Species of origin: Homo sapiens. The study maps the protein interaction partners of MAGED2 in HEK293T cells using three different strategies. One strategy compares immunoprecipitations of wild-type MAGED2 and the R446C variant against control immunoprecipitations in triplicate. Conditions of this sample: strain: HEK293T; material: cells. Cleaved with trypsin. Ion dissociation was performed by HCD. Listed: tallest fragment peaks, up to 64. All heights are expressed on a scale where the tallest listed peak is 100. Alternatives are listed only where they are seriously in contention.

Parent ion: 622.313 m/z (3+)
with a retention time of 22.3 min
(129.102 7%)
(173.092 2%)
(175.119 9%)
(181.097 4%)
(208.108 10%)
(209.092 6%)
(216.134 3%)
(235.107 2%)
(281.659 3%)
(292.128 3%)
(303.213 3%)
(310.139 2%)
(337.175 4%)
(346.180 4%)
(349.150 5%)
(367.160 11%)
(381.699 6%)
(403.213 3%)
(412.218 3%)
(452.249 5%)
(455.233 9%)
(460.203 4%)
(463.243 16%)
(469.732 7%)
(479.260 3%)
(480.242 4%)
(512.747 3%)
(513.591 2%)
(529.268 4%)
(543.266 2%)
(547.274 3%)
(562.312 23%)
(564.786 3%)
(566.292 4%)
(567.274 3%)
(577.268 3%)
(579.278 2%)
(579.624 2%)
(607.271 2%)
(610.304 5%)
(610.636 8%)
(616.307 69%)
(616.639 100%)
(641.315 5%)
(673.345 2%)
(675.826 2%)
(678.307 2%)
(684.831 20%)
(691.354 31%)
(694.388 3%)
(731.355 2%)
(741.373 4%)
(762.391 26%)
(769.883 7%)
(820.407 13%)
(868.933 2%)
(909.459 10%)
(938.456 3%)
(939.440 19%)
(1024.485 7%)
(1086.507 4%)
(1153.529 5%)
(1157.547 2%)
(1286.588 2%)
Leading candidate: QPTGLSKEDFAEVC[+57.0215]KR - confident, 99%
Chemical formula: C79H129N23O27S | Theoretical neutral mass: 1863.9149 Da | Matched intensity: 90% | Backbone bonds with an ion: 15 of 15 | Order taken from the database: none
Labelled peaks: 175.119 (y1); 208.108 (b2-18); 209.092 (b2-17); 216.134 (internal SK); 281.659 (y4(2+)); 303.213 (y2); 310.139 (b3-17); 337.175 (y5-18(2+)); 346.180 (y5(2+)); 367.160 (b4-17); 381.699 (y6(2+)); 412.218 (b8-18(2+)); 455.233 (y7(2+)); 460.203 (internal SKED); 463.243 (y3); 469.732 (b9-18(2+)); 479.260 (b5-18); 480.242 (b5-17); 512.747 (y8(2+)); 513.591 (y13(3+)); 543.266 (b10-18(2+)); 547.274 (y14(3+)); 562.312 (y4); 566.292 (b6-18); 567.274 (b6-17); 577.268 (y9(2+)); 579.278 (b11-17(2+)); 579.624 (y15(3+)); 616.307 (parent-18(3+)); 616.639 (parent-17(3+)); 641.315 (y10(2+)); 673.345 (y5-18); 675.826 (y11-18(2+)); 684.831 (y11(2+)); 691.354 (y5); 694.388 (b7-18); 741.373 (y12(2+)); 762.391 (y6); 769.883 (y13(2+)); 820.407 (y14(2+)); 868.933 (y15(2+)); 909.459 (y7); 938.456 (b9-18); 939.440 (b9-17); 1024.485 (y8); 1086.507 (b10-17); 1153.529 (y9); 1157.547 (b11-17); 1286.588 (b12-17)